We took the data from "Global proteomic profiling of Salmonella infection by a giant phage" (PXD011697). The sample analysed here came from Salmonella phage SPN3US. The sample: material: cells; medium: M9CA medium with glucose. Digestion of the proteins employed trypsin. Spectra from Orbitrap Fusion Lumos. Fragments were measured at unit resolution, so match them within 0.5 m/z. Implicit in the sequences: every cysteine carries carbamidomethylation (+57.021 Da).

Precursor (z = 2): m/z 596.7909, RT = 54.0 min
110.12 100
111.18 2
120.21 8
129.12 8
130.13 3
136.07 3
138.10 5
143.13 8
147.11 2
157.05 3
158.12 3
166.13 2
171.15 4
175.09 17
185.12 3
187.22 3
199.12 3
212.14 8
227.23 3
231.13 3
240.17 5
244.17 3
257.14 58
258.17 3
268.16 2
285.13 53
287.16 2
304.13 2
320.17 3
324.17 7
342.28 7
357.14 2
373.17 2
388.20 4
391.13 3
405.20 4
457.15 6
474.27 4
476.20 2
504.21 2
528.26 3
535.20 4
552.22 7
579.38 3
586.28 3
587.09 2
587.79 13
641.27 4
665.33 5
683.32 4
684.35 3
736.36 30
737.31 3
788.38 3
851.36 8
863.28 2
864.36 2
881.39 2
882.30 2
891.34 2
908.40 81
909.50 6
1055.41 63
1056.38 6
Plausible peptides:
  HFGDALFTER	99%
Matched intensity: 63%
Organism: Salmonella phage
Measured neutral mass: 1191.567 Da
Ions assigned: 175.09 is y1 | 304.13 is y2 | 405.20 is y3 | 552.22 is y4 | 665.33 is y5 | 736.36 is y6 | 851.36 is y7 | 908.40 is y8 | 1055.41 is y9 | 285.13 is b2 | 457.15 is b4 | 641.27 is b6 | 788.38 is b7 | 157.05 is y1-H2O | 287.16 is y2-NH3 | 388.20 is y3-NH3 | 535.20 is y4-NH3 | 891.34 is y8-NH3 | 257.14 is a2 | 587.79 is parent-H2O++ | 120.21 is F immonium | 737.31 is y6 isotope | 909.50 is y8 isotope | 1056.38 is y9 isotope